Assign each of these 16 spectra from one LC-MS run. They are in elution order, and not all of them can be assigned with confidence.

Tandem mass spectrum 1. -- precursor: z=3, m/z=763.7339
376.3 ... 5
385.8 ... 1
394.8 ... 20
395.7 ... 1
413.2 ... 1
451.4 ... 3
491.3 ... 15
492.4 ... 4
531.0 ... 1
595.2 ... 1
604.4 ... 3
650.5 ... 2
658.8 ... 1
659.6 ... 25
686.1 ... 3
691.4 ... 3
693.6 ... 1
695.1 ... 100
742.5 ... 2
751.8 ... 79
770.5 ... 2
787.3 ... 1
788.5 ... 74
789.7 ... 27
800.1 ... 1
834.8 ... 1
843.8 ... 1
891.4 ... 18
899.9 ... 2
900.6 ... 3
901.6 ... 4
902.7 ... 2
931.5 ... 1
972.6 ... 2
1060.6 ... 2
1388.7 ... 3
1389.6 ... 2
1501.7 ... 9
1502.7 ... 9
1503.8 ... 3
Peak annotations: 376.3 y1, 491.3 y2, 604.4 y3, 691.4 y4, 788.5 y5, 394.8 y5++, 901.6 y6, 451.4 y6++, 972.6 y7, 931.5 b6, 1060.6 b7, 659.6 b9++, 1388.7 b10, 695.1 b10++, 1501.7 b11, 751.8 b11++, 899.9 b14++, 650.5 b9-H2O++, 686.1 b10-H2O++, 891.4 b14-H2O++ or b14-NH3++, 492.4 y2 iso1, 902.7 y6 iso1, 1389.6 b10 iso1, 1502.7 b11 iso1
Top candidate: (tmt)-TLENDEEQEALPSLDK(tmt) (99%)
Modified residues: a TMT 6/10/11-plex tag on the N-terminus and a TMT 6/10/11-plex tag on K16; Explained intensity: 88%; Bond coverage: 9 of 15; Protein's organism: Homo sapiens

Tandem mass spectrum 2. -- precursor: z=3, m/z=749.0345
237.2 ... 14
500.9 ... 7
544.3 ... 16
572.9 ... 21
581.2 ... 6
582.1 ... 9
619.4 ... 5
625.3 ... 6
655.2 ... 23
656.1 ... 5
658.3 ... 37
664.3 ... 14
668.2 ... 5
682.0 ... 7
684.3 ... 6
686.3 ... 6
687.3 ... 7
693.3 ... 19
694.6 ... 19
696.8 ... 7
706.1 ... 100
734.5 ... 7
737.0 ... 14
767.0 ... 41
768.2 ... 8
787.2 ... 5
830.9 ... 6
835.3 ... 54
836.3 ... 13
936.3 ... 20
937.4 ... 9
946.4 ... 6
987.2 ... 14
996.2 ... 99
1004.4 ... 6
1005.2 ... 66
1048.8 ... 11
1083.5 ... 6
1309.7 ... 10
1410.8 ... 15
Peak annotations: 237.2 y2, 835.3 y10, 936.3 y11, 1083.5 y12, 582.1 b10++, 1309.7 b11, 655.2 b11++, 1410.8 b12, 706.1 b12++, 1005.2 b20++, 1048.8 b21++, 664.3 y8-NH3, 696.8 b12-H2O++, 830.9 b16-H2O++, 946.4 b19-H2O++, 996.2 b20-H2O++, 836.3 y10 iso1, 937.4 y11 iso1
Top candidate: (tmt)-ATLVESSTSGFTPGGGGSSVSM (60%)

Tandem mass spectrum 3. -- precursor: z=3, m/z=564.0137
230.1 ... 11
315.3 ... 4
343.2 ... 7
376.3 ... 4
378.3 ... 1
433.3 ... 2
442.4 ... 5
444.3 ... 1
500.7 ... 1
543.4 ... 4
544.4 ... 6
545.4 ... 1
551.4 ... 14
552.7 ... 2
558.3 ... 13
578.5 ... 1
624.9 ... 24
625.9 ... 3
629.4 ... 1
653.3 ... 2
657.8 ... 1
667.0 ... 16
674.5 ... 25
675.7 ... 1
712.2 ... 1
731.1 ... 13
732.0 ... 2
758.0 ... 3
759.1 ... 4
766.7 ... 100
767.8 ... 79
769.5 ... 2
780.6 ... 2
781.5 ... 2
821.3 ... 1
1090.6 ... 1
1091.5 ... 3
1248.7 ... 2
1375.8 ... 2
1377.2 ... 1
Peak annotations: 376.3 y1, 1248.7 y9, 624.9 y9++, 674.5 y10++, 343.2 b1, 442.4 b2, 543.4 y3-H2O, 544.4 y3-NH3, 315.3 a1, 558.3 parent-H2O+++, 545.4 y3-NH3 iso1
Top candidate: (tmt)-IVPNVLLEQGK(tmt) + a sodium ion in place of a proton (+21.982 Da) (site open) (90%)
Protein's organism: Homo sapiens

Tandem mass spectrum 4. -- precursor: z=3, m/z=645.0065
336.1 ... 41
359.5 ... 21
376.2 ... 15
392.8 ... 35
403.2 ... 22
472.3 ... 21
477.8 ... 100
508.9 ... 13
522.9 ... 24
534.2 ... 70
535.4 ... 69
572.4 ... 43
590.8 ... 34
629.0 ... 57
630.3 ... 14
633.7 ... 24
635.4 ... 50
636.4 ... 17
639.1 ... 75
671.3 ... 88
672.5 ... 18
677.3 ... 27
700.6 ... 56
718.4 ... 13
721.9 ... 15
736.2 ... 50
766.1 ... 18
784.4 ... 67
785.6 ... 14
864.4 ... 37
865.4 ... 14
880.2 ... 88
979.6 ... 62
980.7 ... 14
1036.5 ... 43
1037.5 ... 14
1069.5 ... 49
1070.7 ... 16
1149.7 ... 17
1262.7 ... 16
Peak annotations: 403.2 y3, 534.2 y4, 671.3 y5, 336.1 y5++, 784.4 y6, 392.8 y6++, 477.8 y8++, 1069.5 y9, 472.3 b2, 635.4 b3, 864.4 b5, 979.6 b6, 1036.5 b7, 1149.7 b8, 1262.7 b9, 700.6 b10++, 766.1 b11++, 880.2 b13++, 718.4 b4-H2O, 639.1 parent-H2O+++, 636.4 b3 iso1, 672.5 y5 iso1, 785.6 y6 iso1, 865.4 b5 iso1, 980.7 b6 iso1, 1037.5 b7 iso1, 1070.7 y9 iso1
Top candidate: (tmt)-ELYTQN(deam)GILHMLDR (99%)
Modified residues: a TMT 6/10/11-plex tag on the N-terminus and deamidation on N6; Explained intensity: 73%; Bond coverage: 10 of 13; Protein's organism: Homo sapiens

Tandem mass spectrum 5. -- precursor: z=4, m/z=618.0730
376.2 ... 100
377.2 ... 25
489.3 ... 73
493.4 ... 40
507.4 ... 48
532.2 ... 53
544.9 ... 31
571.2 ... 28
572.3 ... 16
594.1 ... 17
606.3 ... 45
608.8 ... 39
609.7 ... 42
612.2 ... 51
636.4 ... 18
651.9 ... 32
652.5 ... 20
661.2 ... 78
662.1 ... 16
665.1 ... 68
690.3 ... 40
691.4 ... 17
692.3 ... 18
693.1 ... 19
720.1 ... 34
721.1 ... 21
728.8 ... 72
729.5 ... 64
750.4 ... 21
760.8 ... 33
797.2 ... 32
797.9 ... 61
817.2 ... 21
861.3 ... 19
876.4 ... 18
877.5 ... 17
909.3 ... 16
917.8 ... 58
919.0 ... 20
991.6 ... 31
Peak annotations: 376.2 y1, 489.3 y2, 636.4 y3, 750.4 y4, 608.8 y8++, 665.1 y9++, 728.8 y10++, 797.2 y11++, 532.2 y11+++, 594.1 y12+++, 690.3 b4, 876.4 b5, 507.4 b6++, 571.2 b7++, 760.8 b10++, 817.2 b11++, 917.8 b13++, 377.2 y1 iso1, 691.4 b4 iso1
Top candidate: (tmt)-SMQNWHQLENLSNFIK(tmt), carrying a sodium ion in place of a proton (+21.982 Da) at an undetermined site (90%)
Protein's organism: Homo sapiens

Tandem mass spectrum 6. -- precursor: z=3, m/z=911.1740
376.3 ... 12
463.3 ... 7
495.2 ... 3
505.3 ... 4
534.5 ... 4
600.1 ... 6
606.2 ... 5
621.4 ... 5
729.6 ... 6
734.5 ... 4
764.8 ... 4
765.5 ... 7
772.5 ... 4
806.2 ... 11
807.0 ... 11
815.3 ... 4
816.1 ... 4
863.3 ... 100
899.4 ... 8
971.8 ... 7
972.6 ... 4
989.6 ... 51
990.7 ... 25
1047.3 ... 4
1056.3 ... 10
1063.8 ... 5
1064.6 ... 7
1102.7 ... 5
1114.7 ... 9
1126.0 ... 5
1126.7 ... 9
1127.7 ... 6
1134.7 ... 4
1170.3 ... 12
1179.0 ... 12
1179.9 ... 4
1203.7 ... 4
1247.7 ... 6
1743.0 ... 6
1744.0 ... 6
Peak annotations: 376.3 y1, 463.3 y2, 534.5 y3, 621.4 y4, 734.5 y5, 989.6 y8, 495.2 y8++, 1203.7 y10, 772.5 b5, 1127.7 b8, 729.6 b12++, 764.8 b13++, 815.3 b14++, 1743.0 b15, 1056.3 b19++, 1179.0 b22++, 806.2 b14-H2O++, 863.3 b15-H2O++, 1126.0 b21-H2O++, 990.7 y8 iso1, 1744.0 b15 iso1
Top candidate: (tmt)-AVQLMQQVASN(deam)GATLPSALSASK(tmt) (80%)

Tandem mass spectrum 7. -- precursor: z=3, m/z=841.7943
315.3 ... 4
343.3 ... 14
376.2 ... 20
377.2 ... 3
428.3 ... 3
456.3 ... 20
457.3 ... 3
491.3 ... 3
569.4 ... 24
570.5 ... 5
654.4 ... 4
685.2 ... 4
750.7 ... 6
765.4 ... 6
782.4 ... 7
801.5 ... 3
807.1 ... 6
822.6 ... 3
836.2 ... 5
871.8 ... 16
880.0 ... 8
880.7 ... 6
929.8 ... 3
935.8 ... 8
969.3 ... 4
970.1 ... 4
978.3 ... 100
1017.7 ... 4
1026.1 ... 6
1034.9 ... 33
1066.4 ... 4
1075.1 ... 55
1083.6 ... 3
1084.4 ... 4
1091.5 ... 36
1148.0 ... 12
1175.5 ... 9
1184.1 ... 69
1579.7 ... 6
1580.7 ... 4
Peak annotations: 376.2 y1, 491.3 y2, 654.4 y3, 782.4 y4, 880.0 y14++, 978.3 y16++, 1034.9 y17++, 1091.5 y18++, 343.3 b1, 456.3 b2, 569.4 b3, 822.6 b6, 871.8 b15++, 315.3 a1, 428.3 a2, 377.2 y1 iso1, 457.3 b2 iso1, 570.5 b3 iso1
Top candidate: (tmt)-LILPVGPAGGNQMLEQYDK(tmt) with a sodium ion in place of a proton (+21.982 Da); the site is not settled (90%)
Protein's organism: Homo sapiens

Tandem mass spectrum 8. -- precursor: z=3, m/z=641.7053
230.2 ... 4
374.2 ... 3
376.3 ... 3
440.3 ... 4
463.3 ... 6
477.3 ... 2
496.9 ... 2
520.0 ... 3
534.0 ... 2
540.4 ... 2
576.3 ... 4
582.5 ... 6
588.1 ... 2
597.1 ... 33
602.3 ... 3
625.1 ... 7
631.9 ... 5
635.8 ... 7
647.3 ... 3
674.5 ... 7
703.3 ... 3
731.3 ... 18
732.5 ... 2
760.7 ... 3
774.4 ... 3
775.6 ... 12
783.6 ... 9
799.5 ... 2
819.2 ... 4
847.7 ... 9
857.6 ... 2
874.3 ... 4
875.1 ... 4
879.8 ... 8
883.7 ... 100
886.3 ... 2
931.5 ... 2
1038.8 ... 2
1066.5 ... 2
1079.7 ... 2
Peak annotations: none
Top candidate: no reliable match

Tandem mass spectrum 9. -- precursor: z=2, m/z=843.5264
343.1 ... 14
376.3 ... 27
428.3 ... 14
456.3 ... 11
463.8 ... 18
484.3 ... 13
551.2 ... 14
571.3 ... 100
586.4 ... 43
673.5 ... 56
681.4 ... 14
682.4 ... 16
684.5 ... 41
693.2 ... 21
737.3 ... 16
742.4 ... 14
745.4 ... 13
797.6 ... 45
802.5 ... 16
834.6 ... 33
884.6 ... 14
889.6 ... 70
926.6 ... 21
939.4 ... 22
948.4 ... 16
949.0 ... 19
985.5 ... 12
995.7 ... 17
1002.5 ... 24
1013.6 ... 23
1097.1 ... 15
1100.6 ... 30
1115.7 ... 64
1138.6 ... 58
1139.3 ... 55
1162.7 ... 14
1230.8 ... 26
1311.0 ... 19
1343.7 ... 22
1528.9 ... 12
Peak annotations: 376.3 y1, 586.4 y3, 673.5 y4, 802.5 y5, 889.6 y6, 1002.5 y7, 1115.7 y8, 1230.8 y9, 1343.7 y10, 343.1 b1, 456.3 b2, 571.3 b3, 684.5 b4, 797.6 b5, 884.6 b6, 1013.6 b7, 1100.6 b8, 1311.0 b10, 995.7 b7-H2O, 428.3 a2, 985.5 y7-NH3 or a7, 834.6 parent-H2O++
Top candidate: (tmt)-ILDLISESPIK(tmt) (99%)
Modified residues: a TMT 6/10/11-plex tag on the N-terminus and a TMT 6/10/11-plex tag on K11; Explained intensity: 66%; Bond coverage: 9 of 10; Protein's organism: Homo sapiens

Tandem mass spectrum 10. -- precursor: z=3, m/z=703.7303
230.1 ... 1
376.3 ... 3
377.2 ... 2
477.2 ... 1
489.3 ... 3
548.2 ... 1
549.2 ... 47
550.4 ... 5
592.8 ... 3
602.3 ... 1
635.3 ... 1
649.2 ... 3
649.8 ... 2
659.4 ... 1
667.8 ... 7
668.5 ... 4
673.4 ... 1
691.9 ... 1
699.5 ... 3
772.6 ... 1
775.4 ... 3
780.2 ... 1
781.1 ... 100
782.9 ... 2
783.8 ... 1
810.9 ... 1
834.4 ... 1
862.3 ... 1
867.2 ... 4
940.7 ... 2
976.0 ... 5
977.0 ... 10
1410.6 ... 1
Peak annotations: none
Top candidate: not identified

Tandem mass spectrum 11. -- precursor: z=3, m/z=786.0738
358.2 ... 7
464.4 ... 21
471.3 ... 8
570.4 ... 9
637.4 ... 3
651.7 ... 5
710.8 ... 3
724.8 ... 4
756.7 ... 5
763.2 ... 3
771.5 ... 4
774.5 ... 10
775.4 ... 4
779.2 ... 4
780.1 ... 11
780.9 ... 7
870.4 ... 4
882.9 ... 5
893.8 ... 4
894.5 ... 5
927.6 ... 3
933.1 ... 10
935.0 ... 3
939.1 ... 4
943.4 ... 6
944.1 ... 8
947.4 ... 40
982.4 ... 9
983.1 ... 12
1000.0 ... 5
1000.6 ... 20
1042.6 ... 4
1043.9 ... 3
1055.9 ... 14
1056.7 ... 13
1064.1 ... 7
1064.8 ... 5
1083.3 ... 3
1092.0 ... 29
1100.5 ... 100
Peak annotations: 1000.0 y17++, 358.2 b1, 471.3 b2, 570.4 b3, 927.6 b6, 947.4 b14++, 982.4 b15++, 1055.9 b16++, 1092.0 b17++, 464.4 y4 or b6++, 780.1 parent-H2O+++
Top candidate: (tmt)-QIVWNGPVGVFEWEAFAR with a sodium ion in place of a proton (+21.982 Da) (unlocalised) (40%)

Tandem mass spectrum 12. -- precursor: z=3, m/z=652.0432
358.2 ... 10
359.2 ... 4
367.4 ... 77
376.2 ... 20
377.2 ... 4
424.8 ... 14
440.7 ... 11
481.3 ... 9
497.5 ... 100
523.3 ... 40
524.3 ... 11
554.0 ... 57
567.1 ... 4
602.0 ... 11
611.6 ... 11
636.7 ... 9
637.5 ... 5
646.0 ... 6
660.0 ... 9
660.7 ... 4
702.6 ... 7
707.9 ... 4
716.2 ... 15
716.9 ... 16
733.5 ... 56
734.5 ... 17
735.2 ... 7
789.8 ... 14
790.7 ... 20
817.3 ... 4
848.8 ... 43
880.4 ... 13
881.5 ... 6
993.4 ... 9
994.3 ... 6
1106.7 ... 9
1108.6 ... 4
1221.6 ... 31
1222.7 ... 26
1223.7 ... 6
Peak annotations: 376.2 y1, 523.3 y2, 636.7 y3, 733.5 y4, 367.4 y4++, 848.8 y5, 424.8 y5++, 481.3 y6++, 880.4 b5, 440.7 b5++, 993.4 b6, 497.5 b6++, 1106.7 b7, 554.0 b7++, 1221.6 b8, 611.6 b8++, 660.0 b9++, 789.8 b11++, 358.2 y1-H2O, 646.0 parent-H2O+++, 377.2 y1 iso1, 524.3 y2 iso1, 637.5 y3 iso1, 734.5 y4 iso1, 881.5 b5 iso1, 994.3 b6 iso1, 1222.7 b8 iso1
Top candidate: (tmt)-TFC(cam)Q(deam)LILDPIFK(tmt) (95%)
Modified residues: a TMT 6/10/11-plex tag on the N-terminus, carbamidomethylation on C3, deamidation on Q4 and a TMT 6/10/11-plex tag on K12; Explained intensity: 86%; Bond coverage: 7 of 11; Protein's organism: Homo sapiens

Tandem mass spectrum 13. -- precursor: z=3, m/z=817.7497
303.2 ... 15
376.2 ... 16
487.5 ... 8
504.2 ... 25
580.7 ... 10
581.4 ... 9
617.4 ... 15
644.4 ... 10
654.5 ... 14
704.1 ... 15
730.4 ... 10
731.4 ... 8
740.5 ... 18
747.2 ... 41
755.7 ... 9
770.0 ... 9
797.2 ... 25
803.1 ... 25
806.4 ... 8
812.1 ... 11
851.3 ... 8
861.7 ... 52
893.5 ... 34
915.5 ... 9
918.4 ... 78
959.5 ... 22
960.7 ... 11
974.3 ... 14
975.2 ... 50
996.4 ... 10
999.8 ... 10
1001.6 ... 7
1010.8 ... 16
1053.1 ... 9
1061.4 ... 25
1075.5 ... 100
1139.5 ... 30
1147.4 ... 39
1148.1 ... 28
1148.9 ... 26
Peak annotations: none
Top candidate: unassigned

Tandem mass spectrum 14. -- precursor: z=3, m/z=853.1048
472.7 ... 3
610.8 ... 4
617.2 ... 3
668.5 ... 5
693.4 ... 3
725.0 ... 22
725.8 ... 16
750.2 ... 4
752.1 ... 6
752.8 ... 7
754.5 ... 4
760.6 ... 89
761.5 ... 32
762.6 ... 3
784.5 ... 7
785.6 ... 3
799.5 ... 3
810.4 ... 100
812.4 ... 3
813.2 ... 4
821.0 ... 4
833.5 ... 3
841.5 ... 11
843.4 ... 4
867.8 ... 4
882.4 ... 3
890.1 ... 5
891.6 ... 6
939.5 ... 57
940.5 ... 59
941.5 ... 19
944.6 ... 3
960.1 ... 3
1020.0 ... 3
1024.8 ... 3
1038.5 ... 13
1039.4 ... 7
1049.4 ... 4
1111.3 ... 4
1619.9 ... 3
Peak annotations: 939.5 y7, 1038.5 y8, 940.5 y16++, 891.6 b5, 668.5 b9++, 725.0 b10++, 760.6 b11++, 810.4 b12++, 1039.4 y8 iso1
Top candidate: (tmt)-W(diox)TQTLSELDLAVPFC(cam)VNFR (35%)

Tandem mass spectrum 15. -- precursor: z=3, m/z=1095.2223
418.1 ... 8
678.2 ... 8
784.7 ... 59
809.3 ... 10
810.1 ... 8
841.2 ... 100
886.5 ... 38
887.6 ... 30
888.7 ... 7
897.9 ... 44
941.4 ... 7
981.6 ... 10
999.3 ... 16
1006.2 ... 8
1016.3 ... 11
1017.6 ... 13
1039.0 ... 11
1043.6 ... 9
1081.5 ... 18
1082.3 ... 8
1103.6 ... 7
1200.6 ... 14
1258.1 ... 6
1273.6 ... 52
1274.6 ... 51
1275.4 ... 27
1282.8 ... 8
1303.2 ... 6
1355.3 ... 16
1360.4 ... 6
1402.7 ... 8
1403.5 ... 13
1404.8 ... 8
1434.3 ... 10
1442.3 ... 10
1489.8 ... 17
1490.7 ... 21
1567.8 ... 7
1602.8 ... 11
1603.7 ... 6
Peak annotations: 418.1 y3, 809.3 y6, 1273.6 y10, 1402.7 y11, 1489.8 y12, 1602.8 y13, 886.5 b6, 1567.8 b12, 784.7 b12++, 841.2 b13++, 897.9 b14++, 1303.2 b21++, 1490.7 b24++, 1274.6 y10 iso1, 1603.7 y13 iso1
Top candidate: (tmt)-VEEVSLPEQVDIIISEPM(ox)GYMLFNER as its M+1 isotope (65%); or (tmt)-VEEVSLPEQVDIIISEPMGYM(ox)LFNER as its M+1 isotope (25%)
The site of the modification is ambiguous.
Protein's organism: Homo sapiens

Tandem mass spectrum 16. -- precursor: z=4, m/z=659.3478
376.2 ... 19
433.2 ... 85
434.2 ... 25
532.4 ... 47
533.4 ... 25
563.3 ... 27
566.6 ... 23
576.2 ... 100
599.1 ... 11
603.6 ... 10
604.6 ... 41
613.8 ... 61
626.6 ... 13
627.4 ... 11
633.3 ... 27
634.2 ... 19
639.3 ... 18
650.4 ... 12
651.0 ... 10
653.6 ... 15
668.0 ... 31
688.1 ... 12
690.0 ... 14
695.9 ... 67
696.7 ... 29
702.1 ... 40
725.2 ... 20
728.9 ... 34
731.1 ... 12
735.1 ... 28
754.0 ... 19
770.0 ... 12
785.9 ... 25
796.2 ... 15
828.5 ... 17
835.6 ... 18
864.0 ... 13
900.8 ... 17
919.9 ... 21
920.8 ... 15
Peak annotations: 376.2 y1, 433.2 y2, 532.4 y3, 633.3 y4, 770.0 y11++, 563.3 b3, 919.9 b13++, 434.2 y2 iso1
Top candidate: (tmt)-YGIIC(cam)MEDLIHEIYTVGK(tmt), carrying a sodium ion in place of a proton (+21.982 Da) at an undetermined site (90%)
Protein's organism: Homo sapiens

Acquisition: The sample analysed here came from Homo sapiens. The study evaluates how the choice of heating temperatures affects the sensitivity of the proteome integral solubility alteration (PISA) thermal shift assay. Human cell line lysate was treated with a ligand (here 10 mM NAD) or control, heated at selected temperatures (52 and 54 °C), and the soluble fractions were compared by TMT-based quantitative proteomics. Sample details: material: cell line lysate. The protein sample was treated with trypsin for digestion. Acquired on Orbitrap Fusion with CID. MS2 resolution: low (0.5 m/z tolerance).